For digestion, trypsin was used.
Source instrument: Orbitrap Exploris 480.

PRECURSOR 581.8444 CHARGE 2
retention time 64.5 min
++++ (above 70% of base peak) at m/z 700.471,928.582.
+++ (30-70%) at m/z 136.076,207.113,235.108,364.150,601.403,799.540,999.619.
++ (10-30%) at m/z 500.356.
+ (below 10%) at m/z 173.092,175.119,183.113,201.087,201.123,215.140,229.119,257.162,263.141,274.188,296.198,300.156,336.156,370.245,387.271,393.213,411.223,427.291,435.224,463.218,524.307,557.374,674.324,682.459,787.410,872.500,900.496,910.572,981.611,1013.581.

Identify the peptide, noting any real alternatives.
{"YAEVVTILVR": 0.99}

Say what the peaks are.
136.076 imm(Y)
173.092 internal-AE-CO
175.119 y1
183.113 internal-VT-H2O
201.087 internal-AE
201.123 internal-VT
207.113 a2
215.140 internal-TI
229.119 internal-EV
235.108 b2
257.162 y2-NH3
274.188 y2
300.156 internal-AEV
336.156 a3
364.150 b3
370.245 y3-NH3
387.271 y3
427.291 internal-VTIL
435.224 a4
463.218 b4
500.356 y4
601.403 y5
682.459 y6-H2O
700.471 y6
799.540 y7
910.572 y8-H2O
928.582 y8
981.611 y9-H2O
999.619 y9

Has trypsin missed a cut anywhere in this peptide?
No missed sites.

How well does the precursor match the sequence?
Referenced to the computed m/z of 581.8452, the error is -1.3 ppm.